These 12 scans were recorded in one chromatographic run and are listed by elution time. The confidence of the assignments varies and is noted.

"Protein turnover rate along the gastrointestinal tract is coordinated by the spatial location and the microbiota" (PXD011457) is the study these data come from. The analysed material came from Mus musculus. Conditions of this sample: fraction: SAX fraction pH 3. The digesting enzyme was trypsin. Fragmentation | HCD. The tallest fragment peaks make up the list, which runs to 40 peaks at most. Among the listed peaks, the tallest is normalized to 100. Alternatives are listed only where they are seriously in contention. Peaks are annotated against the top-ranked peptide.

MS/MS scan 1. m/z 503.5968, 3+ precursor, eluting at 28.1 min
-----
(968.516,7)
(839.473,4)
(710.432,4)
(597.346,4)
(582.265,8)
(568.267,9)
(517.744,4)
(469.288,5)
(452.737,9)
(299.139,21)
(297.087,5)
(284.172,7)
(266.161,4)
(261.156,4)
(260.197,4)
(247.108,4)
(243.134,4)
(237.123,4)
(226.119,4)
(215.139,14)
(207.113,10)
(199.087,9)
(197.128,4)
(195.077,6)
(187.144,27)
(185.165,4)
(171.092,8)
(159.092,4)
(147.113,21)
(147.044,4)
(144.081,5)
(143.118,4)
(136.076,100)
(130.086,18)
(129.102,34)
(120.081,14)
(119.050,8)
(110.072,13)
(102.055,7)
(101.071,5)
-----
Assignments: 147.113 (y1), 284.172 (y2), 469.288 (y3), 597.346 (y4), 710.432 (y5), 839.473 (y6), 968.516 (y7), 129.102 (y1-18), 130.086 (y1-17), 266.161 (y2-18), 299.139 (a2), 187.144 (int(TL-28)), 197.128 (int(TL-18)), 215.139 (int(TL)), 243.134 (int(LE)), 101.071 (immonium Q), 102.055 (immonium E), 110.072 (immonium H), 136.076 (immonium Y)
Possible peptides:
* YYTLEEIQK[+57.0215]HK - moderate, 75%

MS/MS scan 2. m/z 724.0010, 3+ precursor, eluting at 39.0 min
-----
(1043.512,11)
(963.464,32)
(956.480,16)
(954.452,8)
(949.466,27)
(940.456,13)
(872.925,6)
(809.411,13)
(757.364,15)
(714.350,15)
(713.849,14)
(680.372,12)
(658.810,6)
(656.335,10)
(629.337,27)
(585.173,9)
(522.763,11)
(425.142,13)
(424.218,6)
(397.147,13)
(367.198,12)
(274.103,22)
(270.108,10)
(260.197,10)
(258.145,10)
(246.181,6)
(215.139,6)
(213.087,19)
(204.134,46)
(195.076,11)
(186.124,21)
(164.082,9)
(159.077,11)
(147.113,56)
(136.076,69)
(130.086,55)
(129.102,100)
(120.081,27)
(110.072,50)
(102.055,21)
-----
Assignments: 147.113 (y1), 204.134 (y2), 367.198 (y3), 424.218 (y4), 872.925 (y14(2+)), 425.142 (b4), 585.173 (b5), 129.102 (y1-18), 130.086 (y1-17), 186.124 (y2-18), 397.147 (a4), 258.145 (int(ISG)), 110.072 (immonium H), 136.076 (immonium Y)
Possible peptides:
* N[+0.9840]GDHC[+57.0215]LLYHRDYISGYGK selected as M+1 - moderate, 75%

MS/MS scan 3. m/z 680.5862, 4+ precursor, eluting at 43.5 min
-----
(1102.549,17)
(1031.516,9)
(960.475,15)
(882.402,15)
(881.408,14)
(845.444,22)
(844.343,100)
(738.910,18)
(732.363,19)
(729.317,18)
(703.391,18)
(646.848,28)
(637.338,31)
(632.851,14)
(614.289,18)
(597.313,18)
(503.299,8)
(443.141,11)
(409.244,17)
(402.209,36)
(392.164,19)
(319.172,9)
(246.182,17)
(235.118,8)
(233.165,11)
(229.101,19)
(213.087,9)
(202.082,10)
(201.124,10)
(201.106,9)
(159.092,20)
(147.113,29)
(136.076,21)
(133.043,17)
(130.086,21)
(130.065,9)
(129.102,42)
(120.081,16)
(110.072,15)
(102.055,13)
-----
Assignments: 147.113 (y1), 246.182 (y2), 409.244 (y3), 637.338 (y5), 319.172 (y5(2+)), 881.408 (y7), 597.313 (b10(2+)), 646.848 (b11(2+)), 703.391 (b12(2+)), 738.910 (b13(2+)), 129.102 (y1-18), 130.086 (y1-17), 392.164 (int(PMY)), 102.055 (immonium E), 110.072 (immonium H), 133.043 (immonium C(cam)), 136.076 (immonium Y)
Possible peptides:
* ALDKRQAHLC[+57.0215]VLASNC[+57.0215]DEPMYVK selected as M+1 - strong, 90%

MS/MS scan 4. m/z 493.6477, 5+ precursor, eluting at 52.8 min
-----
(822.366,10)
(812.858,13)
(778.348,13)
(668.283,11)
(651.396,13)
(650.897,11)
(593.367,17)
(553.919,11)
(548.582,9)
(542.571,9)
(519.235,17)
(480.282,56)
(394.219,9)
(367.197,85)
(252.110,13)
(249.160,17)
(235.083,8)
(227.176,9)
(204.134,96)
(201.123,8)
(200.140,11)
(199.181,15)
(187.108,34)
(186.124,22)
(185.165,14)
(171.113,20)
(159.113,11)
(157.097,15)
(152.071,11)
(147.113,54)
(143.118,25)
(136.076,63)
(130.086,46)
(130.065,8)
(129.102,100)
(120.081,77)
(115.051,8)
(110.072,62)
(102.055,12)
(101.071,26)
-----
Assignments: 147.113 (y1), 204.134 (y2), 367.197 (y3), 480.282 (y4), 593.367 (y5), 171.113 (b2), 668.283 (b6), 778.348 (b13(2+)), 519.235 (b13(3+)), 129.102 (y1-18), 130.086 (y1-17), 186.124 (y2-18), 187.108 (y2-17), 812.858 (b14-18(2+)), 143.118 (a2), 199.181 (int(II-28)), 227.176 (int(II)), 252.110 (int(NH)), 101.071 (immonium Q), 110.072 (immonium H), 120.081 (immonium F), 136.076 (immonium Y)
Possible peptides:
* VANHMDGFQRHFDSQVIIYGK selected as M+2 - strong, 90%

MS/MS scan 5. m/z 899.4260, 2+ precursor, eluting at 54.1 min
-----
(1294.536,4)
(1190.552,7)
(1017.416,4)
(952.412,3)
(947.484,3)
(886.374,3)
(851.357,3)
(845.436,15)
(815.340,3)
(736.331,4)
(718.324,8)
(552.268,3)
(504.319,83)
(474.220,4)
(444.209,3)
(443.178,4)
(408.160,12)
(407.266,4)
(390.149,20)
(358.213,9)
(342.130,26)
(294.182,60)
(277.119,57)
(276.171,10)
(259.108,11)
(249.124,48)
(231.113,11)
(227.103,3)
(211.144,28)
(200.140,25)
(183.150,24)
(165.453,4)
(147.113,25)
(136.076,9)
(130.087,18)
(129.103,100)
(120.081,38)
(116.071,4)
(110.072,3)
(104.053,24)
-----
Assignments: 147.113 (y1), 294.182 (y2), 407.266 (y3), 504.319 (y4), 845.436 (y7), 1190.552 (y10), 277.119 (b2), 408.160 (b3), 736.331 (b6), 851.357 (b7), 952.412 (b8), 129.103 (y1-18), 130.087 (y1-17), 276.171 (y2-18), 259.108 (b2-18), 390.149 (b3-18), 718.324 (b6-18), 249.124 (a2), 183.150 (int(PL-28)), 200.140 (int(AK)), 211.144 (int(PL)), 227.103 (int(PE)), 342.130 (int(PED)), 358.213 (int(PLF)), 443.178 (int(EDTP)), 444.209 (int(AKED)), 474.220 (int(KEDT)), 552.268 (int(PEDPL)), 104.053 (immonium M), 120.081 (immonium F)
Possible peptides:
* EFMAKEDTPEDPLFK selected as M+1 - very strong, 99%

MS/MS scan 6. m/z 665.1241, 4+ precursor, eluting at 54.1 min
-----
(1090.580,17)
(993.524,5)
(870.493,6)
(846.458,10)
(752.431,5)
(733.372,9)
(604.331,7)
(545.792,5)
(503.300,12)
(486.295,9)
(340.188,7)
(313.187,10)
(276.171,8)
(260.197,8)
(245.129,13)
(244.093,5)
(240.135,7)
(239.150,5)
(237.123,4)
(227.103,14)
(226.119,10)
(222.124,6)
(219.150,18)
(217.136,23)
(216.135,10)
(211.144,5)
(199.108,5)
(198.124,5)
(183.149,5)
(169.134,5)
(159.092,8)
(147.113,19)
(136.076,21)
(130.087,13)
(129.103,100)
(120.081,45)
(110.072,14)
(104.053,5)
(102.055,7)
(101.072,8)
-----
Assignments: 147.113 (y1), 260.197 (y2), 604.331 (y5), 733.372 (y6), 846.458 (y7), 993.524 (y8), 1090.580 (y9), 545.792 (y9(2+)), 503.300 (b4), 129.103 (y1-18), 130.087 (y1-17), 219.150 (a2), 313.187 (int(PSK)), 340.188 (int(PEI)), 101.072 (immonium Q), 102.055 (immonium E), 120.081 (immonium F)
Possible peptides:
* VFKQPSKPEIVNKAPFLETDQLK selected as M+1 - strong, 90%

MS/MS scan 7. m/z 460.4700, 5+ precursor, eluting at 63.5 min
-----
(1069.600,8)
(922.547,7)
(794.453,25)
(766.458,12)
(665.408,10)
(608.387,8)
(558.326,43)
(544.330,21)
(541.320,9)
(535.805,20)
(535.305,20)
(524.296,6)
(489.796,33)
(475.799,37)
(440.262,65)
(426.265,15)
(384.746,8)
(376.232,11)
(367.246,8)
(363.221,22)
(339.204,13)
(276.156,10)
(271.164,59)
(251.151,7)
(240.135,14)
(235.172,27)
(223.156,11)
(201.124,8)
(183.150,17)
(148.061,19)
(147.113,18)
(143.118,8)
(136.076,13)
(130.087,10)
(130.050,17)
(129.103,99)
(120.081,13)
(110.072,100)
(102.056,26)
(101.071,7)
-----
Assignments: 147.113 (y1), 276.156 (y2), 558.326 (y11(2+)), 1069.600 (b9), 535.305 (b9(2+)), 129.103 (y1-18), 130.087 (y1-17), 102.056 (immonium E), 535.805 (b9(2+) iso1)
Possible peptides:
* LRKLELSDNIISGGLEVLAEK selected as M+1 - weak, 60%

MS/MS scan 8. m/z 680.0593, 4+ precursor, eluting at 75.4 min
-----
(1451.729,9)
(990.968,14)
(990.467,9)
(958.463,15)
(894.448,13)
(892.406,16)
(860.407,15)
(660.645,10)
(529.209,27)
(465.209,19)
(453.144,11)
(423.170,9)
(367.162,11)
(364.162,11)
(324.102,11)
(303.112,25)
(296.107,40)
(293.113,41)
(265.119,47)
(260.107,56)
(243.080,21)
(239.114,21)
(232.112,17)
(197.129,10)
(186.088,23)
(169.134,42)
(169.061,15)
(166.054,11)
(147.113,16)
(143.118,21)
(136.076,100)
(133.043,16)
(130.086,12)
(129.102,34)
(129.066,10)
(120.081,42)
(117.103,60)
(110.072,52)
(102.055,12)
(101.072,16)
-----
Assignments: 166.054 (y1), 303.112 (y2), 529.209 (y4), 892.406 (y14(2+)), 990.467 (y16(2+)), 660.645 (y16(3+)), 260.107 (b2), 423.170 (b3), 239.114 (y2-64), 465.209 (y4-64), 860.407 (y14-64(2+)), 958.463 (y16-64(2+)), 232.112 (a2), 364.162 (int(HPE)), 453.144 (int(C[+57.0215]YE)), 101.072 (immonium Q), 102.055 (immonium E), 110.072 (immonium H), 120.081 (immonium F), 133.043 (immonium C(cam)), 136.076 (immonium Y), 990.968 (y16(2+) iso1)
Possible peptides:
* VC[+57.0215]YEGQPVGEFIRC[+57.0215]LQNHPEHM[+15.9949] selected as M+1 - strong, 90%

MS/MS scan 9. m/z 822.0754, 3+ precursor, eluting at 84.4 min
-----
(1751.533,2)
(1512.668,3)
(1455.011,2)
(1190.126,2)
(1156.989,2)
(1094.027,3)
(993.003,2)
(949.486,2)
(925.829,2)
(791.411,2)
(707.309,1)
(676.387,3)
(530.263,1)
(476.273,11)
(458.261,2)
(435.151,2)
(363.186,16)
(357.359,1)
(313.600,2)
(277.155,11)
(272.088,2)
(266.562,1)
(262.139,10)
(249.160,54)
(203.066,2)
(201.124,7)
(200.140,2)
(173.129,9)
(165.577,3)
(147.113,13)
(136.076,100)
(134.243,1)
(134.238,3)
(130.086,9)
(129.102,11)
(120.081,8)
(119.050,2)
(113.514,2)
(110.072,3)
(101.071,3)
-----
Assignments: 147.113 (y1), 262.139 (y2), 363.186 (y3), 476.273 (y4), 676.387 (y6), 791.411 (y7), 949.486 (y17(2+)), 993.003 (y18(2+)), 1094.027 (y20(2+)), 277.155 (b2), 129.102 (y1-18), 130.086 (y1-17), 458.261 (y4-18), 249.160 (a2), 173.129 (int(LS-28)), 201.124 (int(LS)), 203.066 (int(SD)), 101.071 (immonium Q), 120.081 (immonium F), 136.076 (immonium Y)
Possible peptides:
* YLSDSYSPRSLAGFQDSILTDK selected as M+1 - strong, 90%

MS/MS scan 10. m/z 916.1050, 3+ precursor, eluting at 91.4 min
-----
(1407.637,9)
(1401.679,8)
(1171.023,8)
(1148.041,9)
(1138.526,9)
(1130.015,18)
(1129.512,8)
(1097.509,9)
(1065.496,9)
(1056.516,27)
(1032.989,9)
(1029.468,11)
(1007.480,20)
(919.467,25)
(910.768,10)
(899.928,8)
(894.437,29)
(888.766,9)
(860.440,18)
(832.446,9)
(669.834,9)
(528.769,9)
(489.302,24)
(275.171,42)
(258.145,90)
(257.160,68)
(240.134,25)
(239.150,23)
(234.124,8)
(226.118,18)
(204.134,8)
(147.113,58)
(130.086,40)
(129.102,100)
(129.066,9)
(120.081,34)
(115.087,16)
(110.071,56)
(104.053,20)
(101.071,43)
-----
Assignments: 147.113 (y1), 275.171 (y2), 489.302 (y4), 919.467 (y8), 528.769 (y9(2+)), 669.834 (y12(2+)), 1065.496 (b9), 1029.468 (b19(2+)), 1129.512 (b21(2+)), 129.102 (y1-18), 130.086 (y1-17), 257.160 (y2-18), 258.145 (y2-17), 1171.023 (b22-18(2+)), 129.066 (int(AG)), 226.118 (int(PQ)), 101.071 (immonium Q), 104.053 (immonium M), 110.071 (immonium H), 120.081 (immonium F), 1130.015 (b21(2+) iso1)
Possible peptides:
* [+43.0058]-M[+15.9949]NFLRGVMGGQSAGPQHTEAETIQK - very weak, 20%
* [+43.0058]-MNFLRGVM[+15.9949]GGQSAGPQHTEAETIQK - very weak, 15%

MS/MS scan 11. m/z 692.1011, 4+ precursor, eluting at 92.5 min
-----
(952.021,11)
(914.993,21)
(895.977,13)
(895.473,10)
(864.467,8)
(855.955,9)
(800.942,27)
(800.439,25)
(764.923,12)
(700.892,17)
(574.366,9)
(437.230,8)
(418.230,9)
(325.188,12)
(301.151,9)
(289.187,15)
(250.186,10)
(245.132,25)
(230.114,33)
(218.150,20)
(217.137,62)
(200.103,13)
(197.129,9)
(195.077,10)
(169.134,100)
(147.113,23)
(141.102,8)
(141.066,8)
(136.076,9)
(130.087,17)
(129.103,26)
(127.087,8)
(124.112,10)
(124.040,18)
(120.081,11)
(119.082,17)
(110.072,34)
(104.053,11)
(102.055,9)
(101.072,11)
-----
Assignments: 147.113 (y1), 895.473 (y15(2+)), 952.021 (y16(2+)), 129.103 (y1-18), 130.087 (y1-17), 141.066 (b2-64), 101.072 (immonium Q), 102.055 (immonium E), 104.053 (immonium M), 895.977 (y15(2+) iso1)
Possible peptides:
* GM[+15.9949]GTDEAAIIEVLSSRTSEERQQIK selected as M+1 - weak, 60%

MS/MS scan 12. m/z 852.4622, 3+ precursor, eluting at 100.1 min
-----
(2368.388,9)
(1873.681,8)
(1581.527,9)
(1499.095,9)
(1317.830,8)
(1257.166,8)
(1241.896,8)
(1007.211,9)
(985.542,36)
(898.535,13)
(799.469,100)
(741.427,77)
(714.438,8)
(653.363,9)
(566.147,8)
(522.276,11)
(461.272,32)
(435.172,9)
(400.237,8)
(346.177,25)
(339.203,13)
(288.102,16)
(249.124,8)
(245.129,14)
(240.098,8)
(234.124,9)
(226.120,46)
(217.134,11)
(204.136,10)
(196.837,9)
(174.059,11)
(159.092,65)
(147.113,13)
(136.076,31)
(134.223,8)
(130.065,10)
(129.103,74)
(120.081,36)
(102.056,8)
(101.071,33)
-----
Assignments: 147.113 (y1), 204.136 (y2), 461.272 (y4), 799.469 (y7), 400.237 (y7(2+)), 898.535 (y8), 741.427 (b7), 985.542 (b9), 129.103 (y1-18), 217.134 (int(PF-28)), 226.120 (int(PQ)), 245.129 (int(PF)), 339.203 (int(PQI)), 653.363 (int(PQIKEG)), 101.071 (immonium Q), 102.056 (immonium E), 120.081 (immonium F), 159.092 (immonium W)
Possible peptides:
* DTIARALPFWNEEIVPQIKEGK selected as M+1 - strong, 90%